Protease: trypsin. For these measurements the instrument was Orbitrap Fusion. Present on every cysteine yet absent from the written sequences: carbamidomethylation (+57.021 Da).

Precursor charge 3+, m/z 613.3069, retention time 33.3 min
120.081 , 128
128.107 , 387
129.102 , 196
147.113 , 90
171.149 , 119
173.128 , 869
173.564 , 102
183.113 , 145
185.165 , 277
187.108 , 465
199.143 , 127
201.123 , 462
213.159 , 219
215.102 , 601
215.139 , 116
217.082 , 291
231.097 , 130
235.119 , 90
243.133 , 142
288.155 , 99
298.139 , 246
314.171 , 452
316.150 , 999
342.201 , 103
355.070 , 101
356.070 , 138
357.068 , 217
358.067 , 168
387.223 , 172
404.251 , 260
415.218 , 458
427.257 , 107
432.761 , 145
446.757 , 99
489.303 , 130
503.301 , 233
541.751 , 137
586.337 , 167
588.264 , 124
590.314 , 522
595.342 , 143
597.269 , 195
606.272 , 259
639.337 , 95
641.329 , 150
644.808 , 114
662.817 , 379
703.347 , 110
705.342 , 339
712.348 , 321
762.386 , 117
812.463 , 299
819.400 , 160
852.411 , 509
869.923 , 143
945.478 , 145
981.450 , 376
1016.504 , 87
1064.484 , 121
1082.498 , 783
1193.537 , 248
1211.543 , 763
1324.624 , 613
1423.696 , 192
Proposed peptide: VTDVVLETEFDGEKEK (almost certain, 99%)
Calculated mass: 1836.8993 Da | Mass error: -0.2 ppm | Backbone bonds with an ion: 13 of 15 | Precursor neutral mass: 1836.899 Da | Order not shown by the fragments: G12-E13, K14-E15
Fragment assignments:
m/z 120.081: imm. F
m/z 129.102: y1-H2O
m/z 147.113: y1
m/z 171.149: internal VV-CO
m/z 173.128: a2
m/z 183.113: b2-H2O
m/z 185.165: internal VL-CO
m/z 187.108: internal DV-CO
m/z 199.143: internal VV
m/z 201.123: b2
m/z 213.159: internal VL
m/z 215.102: internal DV
m/z 215.139: internal LE-CO
m/z 217.082: internal TD
m/z 231.097: internal ET
m/z 243.133: internal LE
m/z 288.155: a3
m/z 298.139: b3-H2O
m/z 314.171: internal DVV
m/z 316.150: b3
m/z 342.201: internal VLE
m/z 387.223: y3-NH3
m/z 404.251: y3
m/z 415.218: b4
m/z 427.257: internal DVVL
m/z 541.751: y9 2+
m/z 590.314: y5
m/z 597.269: y10-H2O 2+
m/z 606.272: y10 2+
m/z 662.817: y11 2+
m/z 703.347: y12-H2O 2+
m/z 705.342: y6
m/z 712.348: y12 2+
m/z 819.400: y14 2+
m/z 852.411: y7
m/z 869.923: y15 2+
m/z 981.450: y8
m/z 1064.484: y9-H2O
m/z 1082.498: y9
m/z 1193.537: y10-H2O
m/z 1211.543: y10
m/z 1324.624: y11
m/z 1423.696: y12